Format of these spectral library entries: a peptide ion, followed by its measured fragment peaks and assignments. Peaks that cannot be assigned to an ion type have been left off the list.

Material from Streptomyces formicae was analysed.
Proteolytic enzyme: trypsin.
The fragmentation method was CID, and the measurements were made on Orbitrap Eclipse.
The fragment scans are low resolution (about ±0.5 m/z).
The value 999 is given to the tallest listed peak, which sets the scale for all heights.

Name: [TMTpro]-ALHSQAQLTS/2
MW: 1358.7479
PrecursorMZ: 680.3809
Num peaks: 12
448.17 19 y4+
456.75 97 b6++
489.35 24 b2+
520.79 881 b7++
577.38 999 b8++
626.38 94 b3+
627.96 578 b9++
671.55 329 prec-H2O++
713.40 35 b4+
841.51 70 b5+
912.56 103 b6+
1040.60 31 b7+
Confidence: confident

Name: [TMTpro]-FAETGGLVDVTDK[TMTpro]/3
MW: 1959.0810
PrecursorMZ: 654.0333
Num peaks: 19
451.36 533 y1+
490.79 528 y6++ or b7++
540.31 704 b8++
566.36 695 y2+
567.32 265 y2+ isotope
598.30 564 b9++
667.45 999 y3+
668.46 386 y3+ isotope
697.91 506 b11++
755.37 90 b12++ or y12++
766.49 106 y4+
867.40 157 b6+
868.30 92 b6+ isotope
881.54 303 y5+
882.46 164 y5+ isotope
980.60 212 y6+ or b7+
1079.64 122 b8+
1194.60 149 b9+
1195.66 123 b9+ isotope
Confidence: confident

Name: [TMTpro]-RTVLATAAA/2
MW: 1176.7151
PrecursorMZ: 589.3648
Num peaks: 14
404.31 772 y5+
461.22 85 b1+
517.38 291 y6+
545.34 144 b2-NH3+
562.29 207 b2+
580.34 489 prec-H2O++
616.38 285 y7+
661.36 205 b3+
717.55 125 y8+
774.44 999 b4+
845.54 284 b5+
946.55 152 b6+
1017.65 354 b7+
1018.57 109 b7+ isotope
Confidence: confident